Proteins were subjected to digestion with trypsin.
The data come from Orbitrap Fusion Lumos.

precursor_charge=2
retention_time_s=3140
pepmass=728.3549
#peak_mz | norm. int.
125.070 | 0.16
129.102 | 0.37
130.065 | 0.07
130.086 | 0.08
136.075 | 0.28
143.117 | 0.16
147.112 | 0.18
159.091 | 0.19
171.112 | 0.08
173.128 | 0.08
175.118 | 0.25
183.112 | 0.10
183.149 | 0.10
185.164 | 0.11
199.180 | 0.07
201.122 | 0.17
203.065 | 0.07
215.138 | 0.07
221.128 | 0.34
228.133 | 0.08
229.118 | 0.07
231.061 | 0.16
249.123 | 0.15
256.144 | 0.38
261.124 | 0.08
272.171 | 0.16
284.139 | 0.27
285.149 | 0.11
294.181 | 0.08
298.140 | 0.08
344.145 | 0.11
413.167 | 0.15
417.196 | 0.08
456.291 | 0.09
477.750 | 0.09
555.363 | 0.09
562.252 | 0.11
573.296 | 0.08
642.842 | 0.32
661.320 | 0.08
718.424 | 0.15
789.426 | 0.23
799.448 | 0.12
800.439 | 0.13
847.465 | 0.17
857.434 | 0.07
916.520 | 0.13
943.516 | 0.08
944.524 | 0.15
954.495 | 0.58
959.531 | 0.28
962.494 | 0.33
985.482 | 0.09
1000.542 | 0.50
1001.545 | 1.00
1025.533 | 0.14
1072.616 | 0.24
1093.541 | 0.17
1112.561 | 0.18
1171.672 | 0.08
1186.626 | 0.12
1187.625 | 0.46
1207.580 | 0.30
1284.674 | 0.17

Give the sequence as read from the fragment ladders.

The uncharged mass of the precursor at m/z 728.3549 (2+) is 1454.695 Da.

In the y series, reading runs from the C-terminus and begins at water plus a proton (19.018):
y1 147.112: +128.094 = K
y2 294.181: +147.069 = F
y? 857.434: +563.253 = residues not identified by this step
y? 954.495: +97.061 = P
y? 1025.533: +71.038 = A
y? 1112.561: +87.028 = S
Step from the last y ion to MH+: 343.14 = residues not identified by this step

Reading from the N-terminal end, the b series starts at a proton (1.007):
b2 231.061: +230.054 = maybe D + D
b3 344.145: +113.084 = L/I

Reading, N- to C-terminus: <gap 230.054>LSAP<gap 563.253>FK (unresolved stretches are given as masses). I and L are not distinguished.

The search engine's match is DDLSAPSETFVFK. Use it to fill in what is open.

230.054 = DD (calculated 230.054)
563.253 = SETFV (calculated 563.259)
Peptide mass: 1454.693 Da (calculated).

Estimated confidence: 0.99
Peak assignments: 147.11 [y1]; 294.18 [y2]; 857.43 [y7]; 954.50 [y8]; 477.75 [y8^2]; 1025.53 [y9]; 1112.56 [y10]; 231.06 [b2]; 344.15 [b3]; 129.10 [y1-H2O]; 130.09 [y1-NH3]; 413.17 [b4-H2O]; 203.07 [a2]